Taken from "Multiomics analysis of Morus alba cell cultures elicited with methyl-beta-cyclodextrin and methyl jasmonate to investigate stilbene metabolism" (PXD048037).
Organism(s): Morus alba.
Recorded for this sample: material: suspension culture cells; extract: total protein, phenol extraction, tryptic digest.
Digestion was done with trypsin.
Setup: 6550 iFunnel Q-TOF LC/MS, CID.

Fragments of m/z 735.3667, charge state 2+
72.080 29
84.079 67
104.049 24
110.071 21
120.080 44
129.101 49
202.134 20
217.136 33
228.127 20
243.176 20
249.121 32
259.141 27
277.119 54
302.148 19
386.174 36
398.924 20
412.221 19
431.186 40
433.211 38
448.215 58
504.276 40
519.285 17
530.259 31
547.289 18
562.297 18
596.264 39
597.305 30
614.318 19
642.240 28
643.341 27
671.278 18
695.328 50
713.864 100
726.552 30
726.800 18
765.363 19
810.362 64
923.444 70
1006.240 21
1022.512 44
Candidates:
1. FEK[Carbamyl]VLDVYEER | 0.90
PTMs: carbamylation on K3; Calculated mass: 1468.7198 Da; Precursor mass error: -0.7 ppm; Intensity explained: 49%; Backbone bonds with an ion: 7 of 10; Measured neutral mass: 1468.719 Da; Stretches of unproven order: F1-E2, E9-R11
Ion assignments: 923.444 [y(7)]; 810.362 [y(6)]; 448.215 [b(3)]; 277.119 [b(2)]; 695.328 [y(5)]; 1022.512 [y(8)]; 120.080 [immonium F]; 431.186 [b(3)-17]; 596.264 [y(4)]; 433.211 [y(3)]; 249.121 [a(2)]; 530.259 [b(4)-17]; 597.305 [y(9)^2+]; 72.080 [immonium V]; 643.341 [b(5)-17]; 547.289 [b(4)]